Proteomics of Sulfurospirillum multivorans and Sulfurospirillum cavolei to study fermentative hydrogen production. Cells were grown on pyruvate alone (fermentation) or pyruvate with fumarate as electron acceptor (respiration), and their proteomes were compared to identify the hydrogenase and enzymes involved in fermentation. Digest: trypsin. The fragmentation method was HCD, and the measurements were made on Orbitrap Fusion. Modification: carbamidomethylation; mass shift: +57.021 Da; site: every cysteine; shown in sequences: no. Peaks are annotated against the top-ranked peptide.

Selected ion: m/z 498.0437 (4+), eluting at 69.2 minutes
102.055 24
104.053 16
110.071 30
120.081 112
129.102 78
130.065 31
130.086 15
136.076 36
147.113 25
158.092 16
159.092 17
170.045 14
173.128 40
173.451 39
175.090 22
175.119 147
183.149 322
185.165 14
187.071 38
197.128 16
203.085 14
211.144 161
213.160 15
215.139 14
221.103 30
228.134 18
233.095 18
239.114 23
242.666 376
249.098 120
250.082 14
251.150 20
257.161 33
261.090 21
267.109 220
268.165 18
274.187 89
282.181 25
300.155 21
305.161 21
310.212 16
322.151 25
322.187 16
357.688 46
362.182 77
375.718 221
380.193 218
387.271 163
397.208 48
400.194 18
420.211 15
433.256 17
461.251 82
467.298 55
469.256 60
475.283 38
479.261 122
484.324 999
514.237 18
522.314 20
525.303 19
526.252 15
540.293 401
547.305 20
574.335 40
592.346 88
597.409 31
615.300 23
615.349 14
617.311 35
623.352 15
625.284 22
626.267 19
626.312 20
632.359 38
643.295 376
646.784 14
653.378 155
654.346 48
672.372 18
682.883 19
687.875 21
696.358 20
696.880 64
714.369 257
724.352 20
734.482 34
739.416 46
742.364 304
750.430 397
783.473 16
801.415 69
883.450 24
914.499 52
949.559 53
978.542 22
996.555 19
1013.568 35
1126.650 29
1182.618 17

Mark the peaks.
- y1 +R, 175.12
- y2 +V, 274.19
- y3 +L, 387.27
- y4 +P, 484.32
- y4(2+), 242.67
- y5 +I, 597.41
- y7 +GE, 783.47
- b2 +EH, 267.11
- b3 +L, 380.19
- b4 +V, 479.26
- b5 +I, 592.35
- b6 +F, 739.42
- b8 +KE, 996.56
- b9(2+) +P, 547.31
- b11(2+) +LG, 632.36
- b12(2+) +E, 696.88
- y1-17, 158.09
- y2-17, 257.16
- y4-17, 467.30
- b2-18, 249.10
- b3-18, 362.18
- b4-18, 461.25
- b5-18, 574.34
- b8-18, 978.54
- b11-18(2+), 623.35
- b12-18(2+), 687.88
- a1, 102.06
- a2, 239.11
- internal PL-28, 183.15
- internal LV-28, 185.17
- internal GE, 187.07
- internal PL, 211.14
- internal LV, 213.16
- internal HL, 251.15
- internal PLG, 268.17
- internal LGE, 300.16
- internal PLV, 310.21
- internal EPLG, 397.21
- Imm-H, 110.07
- Imm-F, 120.08

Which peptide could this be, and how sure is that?
EHLVIFKEPLGEIPLVR
Probability: 0.99
Could also be: none close

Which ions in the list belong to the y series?
y1, y2, y3, y4, y5 and y7.

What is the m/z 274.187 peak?
mz=274.187; ion=y2; description=the last 2 residues (VR), charge 1+